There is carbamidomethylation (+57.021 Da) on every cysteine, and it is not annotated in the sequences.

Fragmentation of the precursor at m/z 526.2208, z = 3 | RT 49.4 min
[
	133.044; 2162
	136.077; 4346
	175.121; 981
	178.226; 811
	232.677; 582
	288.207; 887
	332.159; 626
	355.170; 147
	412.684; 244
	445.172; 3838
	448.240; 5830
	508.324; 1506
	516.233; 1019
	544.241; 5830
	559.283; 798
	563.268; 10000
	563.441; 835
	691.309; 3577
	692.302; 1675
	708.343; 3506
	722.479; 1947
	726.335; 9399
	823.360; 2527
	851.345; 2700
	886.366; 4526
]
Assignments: 175.121 y1 | 288.207 y2 | 448.240 y3 | 563.268 y4 | 726.335 y5 | 886.366 y6 | 445.172 b3 | 544.241 b4 | 691.309 b5 | 851.345 b6 | 133.044 a1 | 136.077 immonium Y
Plausible peptides:
* CFHVFCYDCLR: 99%
Theoretical neutral mass: 1575.6421 Da | Share of listed intensity explained: 77% | Taxon: Drosophila melanogaster

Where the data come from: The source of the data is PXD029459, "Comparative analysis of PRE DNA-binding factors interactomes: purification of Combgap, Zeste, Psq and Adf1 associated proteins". The sample was sourced from Drosophila melanogaster. Sample details: strain: S2 cells; material: nuclear extract; extract: immunoprecipitation eluate. The protease used was trypsin. MS instrument: Orbitrap Fusion Lumos.